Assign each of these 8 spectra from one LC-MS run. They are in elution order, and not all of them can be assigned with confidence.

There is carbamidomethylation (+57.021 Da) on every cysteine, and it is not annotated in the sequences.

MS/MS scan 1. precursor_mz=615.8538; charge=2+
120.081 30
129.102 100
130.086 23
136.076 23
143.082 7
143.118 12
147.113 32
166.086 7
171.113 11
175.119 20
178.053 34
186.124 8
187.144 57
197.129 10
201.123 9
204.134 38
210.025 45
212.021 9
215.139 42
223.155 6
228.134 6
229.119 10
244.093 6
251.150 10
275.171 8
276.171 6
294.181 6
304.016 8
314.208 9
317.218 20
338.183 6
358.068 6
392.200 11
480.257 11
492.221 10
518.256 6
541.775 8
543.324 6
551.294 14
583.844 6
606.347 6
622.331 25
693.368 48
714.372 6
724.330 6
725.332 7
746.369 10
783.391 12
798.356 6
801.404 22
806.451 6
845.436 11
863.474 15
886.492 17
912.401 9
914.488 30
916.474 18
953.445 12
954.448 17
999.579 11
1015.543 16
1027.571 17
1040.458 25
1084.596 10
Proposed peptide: RLCAAAASILGK (prob. 0.90)
Precursor mass error: +1.3 ppm | Intensity explained: 35% | Measured neutral mass: 1229.693 Da
What each peak is:
120.081 30 none
129.102 100 y1-18
130.086 23 y1-17
136.076 23 none
143.082 7 none
143.118 12 none
147.113 32 y1
166.086 7 none
171.113 11 none
175.119 20 none
178.053 34 none
186.124 8 y2-18
187.144 57 none
197.129 10 none
201.123 9 none
204.134 38 y2
210.025 45 none
212.021 9 none
215.139 42 none
223.155 6 none
228.134 6 none
229.119 10 none
244.093 6 none
251.150 10 none
275.171 8 none
276.171 6 none
294.181 6 none
304.016 8 none
314.208 9 internal SIL
317.218 20 y3
338.183 6 none
358.068 6 none
392.200 11 b8-18^2+
480.257 11 none
492.221 10 none
518.256 6 none
541.775 8 none
543.324 6 none
551.294 14 none
583.844 6 none
606.347 6 none
622.331 25 none
693.368 48 none
714.372 6 b7
724.330 6 none
725.332 7 none
746.369 10 none
783.391 12 b8-18
798.356 6 none
801.404 22 b8
806.451 6 none
845.436 11 none
863.474 15 none
886.492 17 a9
912.401 9 none
914.488 30 b9
916.474 18 none
953.445 12 none
954.448 17 none
999.579 11 a10
1015.543 16 none
1027.571 17 b10
1040.458 25 none
1084.596 10 b11

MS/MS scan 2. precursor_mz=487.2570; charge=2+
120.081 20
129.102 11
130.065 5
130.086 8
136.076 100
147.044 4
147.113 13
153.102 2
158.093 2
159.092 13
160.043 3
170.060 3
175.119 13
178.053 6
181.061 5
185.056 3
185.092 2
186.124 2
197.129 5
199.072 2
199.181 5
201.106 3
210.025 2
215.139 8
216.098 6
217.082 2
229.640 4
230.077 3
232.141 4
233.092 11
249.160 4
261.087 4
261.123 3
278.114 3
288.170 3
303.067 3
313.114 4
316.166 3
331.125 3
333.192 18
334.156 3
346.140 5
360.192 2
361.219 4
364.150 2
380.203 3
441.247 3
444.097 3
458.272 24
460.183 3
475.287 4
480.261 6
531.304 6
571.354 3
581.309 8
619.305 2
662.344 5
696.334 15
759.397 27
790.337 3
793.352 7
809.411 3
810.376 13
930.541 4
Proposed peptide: AGKQLEDGR (prob. 0.15); or KPECRAGR (prob. 0.10)
More than one sequence is compatible with the scan.
Measured neutral mass: 972.499 Da
What each peak is, taking the likeliest candidate:
120.081 20 none
129.102 11 none
130.065 5 none
130.086 8 none
136.076 100 none
147.044 4 none
147.113 13 none
153.102 2 none
158.093 2 y1-17
159.092 13 none
160.043 3 none
170.060 3 none
175.119 13 y1
178.053 6 none
181.061 5 none
185.056 3 none
185.092 2 none
186.124 2 none
197.129 5 none
199.072 2 none
199.181 5 none
201.106 3 none
210.025 2 none
215.139 8 none
216.098 6 none
217.082 2 none
229.640 4 none
230.077 3 none
232.141 4 y2
233.092 11 none
249.160 4 none
261.087 4 none
261.123 3 none
278.114 3 none
288.170 3 none
303.067 3 none
313.114 4 none
316.166 3 none
331.125 3 none
333.192 18 none
334.156 3 none
346.140 5 none
360.192 2 none
361.219 4 none
364.150 2 none
380.203 3 none
441.247 3 none
444.097 3 none
458.272 24 none
460.183 3 none
475.287 4 none
480.261 6 none
531.304 6 none
571.354 3 none
581.309 8 none
619.305 2 none
662.344 5 none
696.334 15 none
759.397 27 none
790.337 3 none
793.352 7 none
809.411 3 none
810.376 13 none
930.541 4 none

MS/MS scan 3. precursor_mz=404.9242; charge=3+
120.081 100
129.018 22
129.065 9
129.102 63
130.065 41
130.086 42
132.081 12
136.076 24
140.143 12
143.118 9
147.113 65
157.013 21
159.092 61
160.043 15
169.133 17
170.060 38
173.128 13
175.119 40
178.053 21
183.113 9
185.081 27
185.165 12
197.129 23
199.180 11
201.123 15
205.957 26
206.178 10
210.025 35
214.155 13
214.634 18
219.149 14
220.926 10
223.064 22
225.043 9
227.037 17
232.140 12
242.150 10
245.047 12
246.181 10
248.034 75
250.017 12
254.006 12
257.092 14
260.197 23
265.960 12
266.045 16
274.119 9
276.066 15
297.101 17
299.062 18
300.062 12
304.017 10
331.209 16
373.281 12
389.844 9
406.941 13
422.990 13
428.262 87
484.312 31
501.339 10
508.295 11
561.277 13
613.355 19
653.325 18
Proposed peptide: KLLEEVQLLK (prob. 0.99)
Precursor mass error: +1.5 ppm | Intensity explained: 20% | Measured neutral mass: 1211.751 Da
What each peak is:
120.081 100 none
129.018 22 none
129.065 9 none
129.102 63 y1-18
130.065 41 none
130.086 42 y1-17
132.081 12 none
136.076 24 none
140.143 12 none
143.118 9 none
147.113 65 y1
157.013 21 none
159.092 61 none
160.043 15 none
169.133 17 b3-18^2+
170.060 38 none
173.128 13 none
175.119 40 none
178.053 21 none
183.113 9 none
185.081 27 none
185.165 12 none
197.129 23 none
199.180 11 none
201.123 15 none
205.957 26 none
206.178 10 none
210.025 35 none
214.155 13 none
214.634 18 none
219.149 14 none
220.926 10 none
223.064 22 none
225.043 9 none
227.037 17 none
232.140 12 none
242.150 10 none
245.047 12 none
246.181 10 none
248.034 75 none
250.017 12 none
254.006 12 none
257.092 14 none
260.197 23 y2
265.960 12 none
266.045 16 none
274.119 9 none
276.066 15 none
297.101 17 none
299.062 18 none
300.062 12 none
304.017 10 none
331.209 16 none
373.281 12 y3
389.844 9 none
406.941 13 none
422.990 13 none
428.262 87 none
484.312 31 b4
501.339 10 y4
508.295 11 none
561.277 13 none
613.355 19 b5
653.325 18 none

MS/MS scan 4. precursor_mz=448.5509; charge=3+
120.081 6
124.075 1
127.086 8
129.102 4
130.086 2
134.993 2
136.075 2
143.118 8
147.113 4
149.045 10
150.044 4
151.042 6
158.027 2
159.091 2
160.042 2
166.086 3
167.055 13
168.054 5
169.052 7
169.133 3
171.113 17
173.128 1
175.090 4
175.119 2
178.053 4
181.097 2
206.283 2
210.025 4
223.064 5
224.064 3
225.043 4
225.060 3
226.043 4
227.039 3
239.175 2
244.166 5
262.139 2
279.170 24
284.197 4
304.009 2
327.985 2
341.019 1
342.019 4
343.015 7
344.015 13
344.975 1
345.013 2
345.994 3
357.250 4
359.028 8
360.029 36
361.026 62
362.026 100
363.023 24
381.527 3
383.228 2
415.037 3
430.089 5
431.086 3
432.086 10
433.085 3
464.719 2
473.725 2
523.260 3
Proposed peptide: no reliable match
Measured neutral mass: 1342.631 Da

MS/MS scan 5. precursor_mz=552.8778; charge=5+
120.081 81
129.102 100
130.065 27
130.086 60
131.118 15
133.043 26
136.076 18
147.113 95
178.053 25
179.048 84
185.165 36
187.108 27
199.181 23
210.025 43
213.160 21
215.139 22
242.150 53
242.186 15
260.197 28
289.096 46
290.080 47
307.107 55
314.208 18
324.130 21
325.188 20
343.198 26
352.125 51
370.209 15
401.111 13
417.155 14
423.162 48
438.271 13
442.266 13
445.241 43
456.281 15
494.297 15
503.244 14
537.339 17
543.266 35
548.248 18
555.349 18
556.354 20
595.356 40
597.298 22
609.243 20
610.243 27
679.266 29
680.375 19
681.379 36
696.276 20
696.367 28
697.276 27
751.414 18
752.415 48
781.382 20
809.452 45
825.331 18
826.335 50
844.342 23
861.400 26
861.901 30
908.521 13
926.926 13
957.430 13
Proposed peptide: LVRPEVDVMCTAFHD(-h2o)NEETFLKK (prob. 0.10); or LVRPEVDVMCT(-h2o)AFHDNEETFLKK (prob. 0.10); or LVRPEVDVMCTAFHDNEET(-h2o)FLKK (prob. 0.05); or LVRPEVDVMCTAFHDNE(-h2o)ETFLKK (prob. 0.05)
The site of the modification is ambiguous.
Measured neutral mass: 2759.353 Da
What each peak is, taking the likeliest candidate:
120.081 81 imm F
129.102 100 y1-18
130.065 27 none
130.086 60 y1-17
131.118 15 none
133.043 26 imm C(cam)
136.076 18 none
147.113 95 y1
178.053 25 none
179.048 84 none
185.165 36 a2
187.108 27 none
199.181 23 none
210.025 43 none
213.160 21 b2
215.139 22 none
242.150 53 none
242.186 15 none
260.197 28 none
289.096 46 none
290.080 47 none
307.107 55 none
314.208 18 none
324.130 21 none
325.188 20 none
343.198 26 none
352.125 51 none
370.209 15 none
401.111 13 none
417.155 14 none
423.162 48 none
438.271 13 none
442.266 13 none
445.241 43 none
456.281 15 none
494.297 15 none
503.244 14 none
537.339 17 none
543.266 35 none
548.248 18 none
555.349 18 none
556.354 20 none
595.356 40 b5
597.298 22 none
609.243 20 none
610.243 27 none
679.266 29 none
680.375 19 none
681.379 36 none
696.276 20 none
696.367 28 none
697.276 27 none
751.414 18 none
752.415 48 none
781.382 20 y13^2+
809.452 45 b7
825.331 18 none
826.335 50 none
844.342 23 none
861.400 26 y14^2+
861.901 30 y14^2+ isotope
908.521 13 b8
926.926 13 y15^2+
957.430 13 none

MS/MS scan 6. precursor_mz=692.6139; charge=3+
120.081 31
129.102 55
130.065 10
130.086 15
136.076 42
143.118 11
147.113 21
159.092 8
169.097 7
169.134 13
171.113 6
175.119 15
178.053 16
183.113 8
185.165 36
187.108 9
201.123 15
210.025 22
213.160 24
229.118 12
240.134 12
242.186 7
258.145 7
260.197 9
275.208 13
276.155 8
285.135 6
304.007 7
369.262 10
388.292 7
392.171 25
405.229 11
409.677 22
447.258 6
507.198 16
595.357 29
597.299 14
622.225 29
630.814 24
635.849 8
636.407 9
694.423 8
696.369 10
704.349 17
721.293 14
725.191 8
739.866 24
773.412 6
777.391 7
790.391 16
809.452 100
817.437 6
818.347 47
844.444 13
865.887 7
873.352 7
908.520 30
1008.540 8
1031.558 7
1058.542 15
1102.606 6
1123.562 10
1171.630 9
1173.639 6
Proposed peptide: LDQEDALLGSYPVDDGCR, carrying an iron(III) ion in place of three protons (+52.911 Da) at an undetermined site (prob. 0.40)
Measured neutral mass: 2074.820 Da
What each peak is:
120.081 31 none
129.102 55 none
130.065 10 none
130.086 15 none
136.076 42 imm Y
143.118 11 none
147.113 21 none
159.092 8 none
169.097 7 none
169.134 13 none
171.113 6 none
175.119 15 y1
178.053 16 none
183.113 8 none
185.165 36 none
187.108 9 none
201.123 15 a2
210.025 22 none
213.160 24 none
229.118 12 b2
240.134 12 internal LGS-18
242.186 7 none
258.145 7 internal LGS
260.197 9 none
275.208 13 none
276.155 8 none
285.135 6 none
304.007 7 none
369.262 10 none
388.292 7 none
392.171 25 y3
405.229 11 none
409.677 22 y7^2+
447.258 6 none
507.198 16 y4
595.357 29 none
597.299 14 none
622.225 29 y5
630.814 24 none
635.849 8 none
636.407 9 none
694.423 8 none
696.369 10 none
704.349 17 none
721.293 14 y6
725.191 8 b6
739.866 24 none
773.412 6 none
777.391 7 none
790.391 16 none
809.452 100 none
817.437 6 none
818.347 47 y7
844.444 13 none
865.887 7 none
873.352 7 none
908.520 30 none
1008.540 8 none
1031.558 7 none
1058.542 15 none
1102.606 6 none
1123.562 10 none
1171.630 9 none
1173.639 6 none

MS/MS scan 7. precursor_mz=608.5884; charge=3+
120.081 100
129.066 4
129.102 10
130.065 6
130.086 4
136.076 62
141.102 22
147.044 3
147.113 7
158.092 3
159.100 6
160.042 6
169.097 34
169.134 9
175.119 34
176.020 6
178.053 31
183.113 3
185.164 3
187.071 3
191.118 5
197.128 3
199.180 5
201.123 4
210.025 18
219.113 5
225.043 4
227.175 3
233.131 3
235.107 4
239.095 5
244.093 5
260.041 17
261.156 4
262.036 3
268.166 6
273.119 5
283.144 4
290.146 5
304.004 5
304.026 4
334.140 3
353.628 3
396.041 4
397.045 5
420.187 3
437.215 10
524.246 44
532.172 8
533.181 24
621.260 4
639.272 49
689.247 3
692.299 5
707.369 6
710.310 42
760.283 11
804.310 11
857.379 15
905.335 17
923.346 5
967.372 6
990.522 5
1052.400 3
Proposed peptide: APVPTGEVYFADSFDR plus an iron(III) ion in place of three protons (+52.911 Da), site not determined (prob. 0.90)
Measured neutral mass: 1822.743 Da
What each peak is:
120.081 100 imm F
129.066 4 none
129.102 10 none
130.065 6 none
130.086 4 none
136.076 62 imm Y
141.102 22 a2
147.044 3 none
147.113 7 none
158.092 3 y1-17
159.100 6 none
160.042 6 none
169.097 34 b2
169.134 9 internal PV-28
175.119 34 y1
176.020 6 none
178.053 31 none
183.113 3 none
185.164 3 none
187.071 3 internal AD
191.118 5 none
197.128 3 internal PV
199.180 5 none
201.123 4 none
210.025 18 none
219.113 5 y3^2+
225.043 4 none
227.175 3 none
233.131 3 none
235.107 4 internal SF
239.095 5 none
244.093 5 none
260.041 17 none
261.156 4 none
262.036 3 none
268.166 6 b3
273.119 5 y2-17
283.144 4 none
290.146 5 y2
304.004 5 none
304.026 4 none
334.140 3 internal FAD
353.628 3 none
396.041 4 none
397.045 5 none
420.187 3 y3-17
437.215 10 y3
524.246 44 y4
532.172 8 none
533.181 24 none
621.260 4 y5-18
639.272 49 y5
689.247 3 none
692.299 5 y6-18
707.369 6 none
710.310 42 y6
760.283 11 none
804.310 11 b8
857.379 15 y7
905.335 17 none
923.346 5 none
967.372 6 b9
990.522 5 none
1052.400 3 none

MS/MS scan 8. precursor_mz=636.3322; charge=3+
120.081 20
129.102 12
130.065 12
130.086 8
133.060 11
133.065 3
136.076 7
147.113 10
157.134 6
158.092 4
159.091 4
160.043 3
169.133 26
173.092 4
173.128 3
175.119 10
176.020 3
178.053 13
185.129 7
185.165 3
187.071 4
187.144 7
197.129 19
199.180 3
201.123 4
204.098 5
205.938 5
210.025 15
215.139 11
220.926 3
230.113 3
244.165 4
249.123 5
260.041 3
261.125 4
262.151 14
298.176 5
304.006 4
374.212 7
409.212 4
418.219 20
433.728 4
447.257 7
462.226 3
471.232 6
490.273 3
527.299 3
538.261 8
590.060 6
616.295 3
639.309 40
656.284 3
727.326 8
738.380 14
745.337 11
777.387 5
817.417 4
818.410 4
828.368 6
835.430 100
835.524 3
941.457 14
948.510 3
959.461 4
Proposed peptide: LATQSN(deam)EITIPVTFESR (prob. 0.90); or LATQ(deam)SNEITIPVTFESR (prob. 0.10)
The site of the modification is ambiguous.
Precursor mass error: +3.4 ppm | Intensity explained: 67% | Measured neutral mass: 1905.975 Da
What each peak is, taking the likeliest candidate:
120.081 20 imm F
129.102 12 none
130.065 12 none
130.086 8 none
133.060 11 none
133.065 3 none
136.076 7 none
147.113 10 none
157.134 6 a2
158.092 4 y1-17
159.091 4 none
160.043 3 none
169.133 26 internal PV-28
173.092 4 internal AT
173.128 3 internal VT-28
175.119 10 y1
176.020 3 none
178.053 13 none
185.129 7 b2
185.165 3 none
187.071 4 none
187.144 7 internal IT-28
197.129 19 internal PV
199.180 3 none
201.123 4 internal VT
204.098 5 none
205.938 5 none
210.025 15 none
215.139 11 internal IT
220.926 3 none
230.113 3 internal TQ
244.165 4 none
249.123 5 internal TF
260.041 3 none
261.125 4 y4-17^2+
262.151 14 y2
298.176 5 internal PVT
304.006 4 none
374.212 7 none
409.212 4 y7-18^2+
418.219 20 y7^2+
433.728 4 none
447.257 7 none
462.226 3 none
471.232 6 none
490.273 3 none
527.299 3 none
538.261 8 y4
590.060 6 none
616.295 3 b6
639.309 40 y5
656.284 3 none
727.326 8 b7-18
738.380 14 y6
745.337 11 b7
777.387 5 none
817.417 4 y7-18
818.410 4 y7-17
828.368 6 none
835.430 100 y7
835.524 3 none
941.457 14 b9-18
948.510 3 y8
959.461 4 b9

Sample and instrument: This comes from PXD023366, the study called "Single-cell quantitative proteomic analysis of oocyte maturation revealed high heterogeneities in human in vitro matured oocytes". The sample was prepared from Homo sapiens. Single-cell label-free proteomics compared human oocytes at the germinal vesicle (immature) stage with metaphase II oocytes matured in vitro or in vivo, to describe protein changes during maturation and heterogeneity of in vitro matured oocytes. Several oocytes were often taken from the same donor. Digest: trypsin. Recorded with HCD fragmentation (instrument: Q Exactive HF).